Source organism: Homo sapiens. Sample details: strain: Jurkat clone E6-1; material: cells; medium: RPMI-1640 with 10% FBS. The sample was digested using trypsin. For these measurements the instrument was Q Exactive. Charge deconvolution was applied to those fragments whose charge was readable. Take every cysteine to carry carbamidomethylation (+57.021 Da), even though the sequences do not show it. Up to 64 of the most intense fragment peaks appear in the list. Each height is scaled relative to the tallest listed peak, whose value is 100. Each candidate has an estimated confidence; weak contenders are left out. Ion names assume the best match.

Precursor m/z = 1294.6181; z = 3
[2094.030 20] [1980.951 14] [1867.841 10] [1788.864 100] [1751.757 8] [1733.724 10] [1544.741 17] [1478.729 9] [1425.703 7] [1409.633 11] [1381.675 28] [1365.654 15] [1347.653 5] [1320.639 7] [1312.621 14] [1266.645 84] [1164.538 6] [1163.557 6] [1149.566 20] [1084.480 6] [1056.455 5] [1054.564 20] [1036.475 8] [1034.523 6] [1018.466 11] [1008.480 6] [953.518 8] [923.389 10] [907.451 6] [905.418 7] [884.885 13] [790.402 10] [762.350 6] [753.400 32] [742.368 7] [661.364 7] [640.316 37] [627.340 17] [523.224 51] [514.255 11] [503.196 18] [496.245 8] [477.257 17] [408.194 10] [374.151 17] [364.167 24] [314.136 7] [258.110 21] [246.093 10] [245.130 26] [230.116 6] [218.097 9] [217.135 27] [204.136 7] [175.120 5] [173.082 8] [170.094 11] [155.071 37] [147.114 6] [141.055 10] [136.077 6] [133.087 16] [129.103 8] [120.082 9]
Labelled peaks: y1 at 147.11 | y2 at 204.14 | y3 at 364.17 | y4 at 477.26 | y5 at 640.32 | y6 at 753.40 | y8 at 953.52 | y9 at 1054.56 | y11 at 1266.65 | y12 at 1381.68 | y13 at 1544.74 | y15 at 1788.86 | b2 at 246.09 | b3 at 374.15 | b4 at 503.20 | b9 at 1034.52 | b10 at 1163.56 | b12 at 1409.63 | b16(2+) at 884.89 | b17 at 1867.84 | b18 at 1980.95 | b19 at 2094.03 | y1-18 at 129.10 | b16-17 at 1751.76 | a2 at 218.10 | internal PF-28 at 217.14 | internal QE-28 at 230.12 | internal PF at 245.13 | internal QE at 258.11 | internal PDT at 314.14 | internal PFY at 408.19 | internal PDTSI at 514.26 | internal PFYD at 523.22 | internal PDTSII at 627.34 | internal PIALHE at 661.36 | Imm-F at 120.08 | Imm-Y at 136.08
Top hit: NMQEPIALHEMDTSNGVLLPFYDPDTSIIYLCGK
Certainty: firm
Modified residues: only the fixed ones; Molecular formula: C172H265N41O55S3; Calculated mass: 3880.8362 Da; Mass error: -1.0 ppm; Explained intensity: 73%; Cleavages seen: 21 of 33; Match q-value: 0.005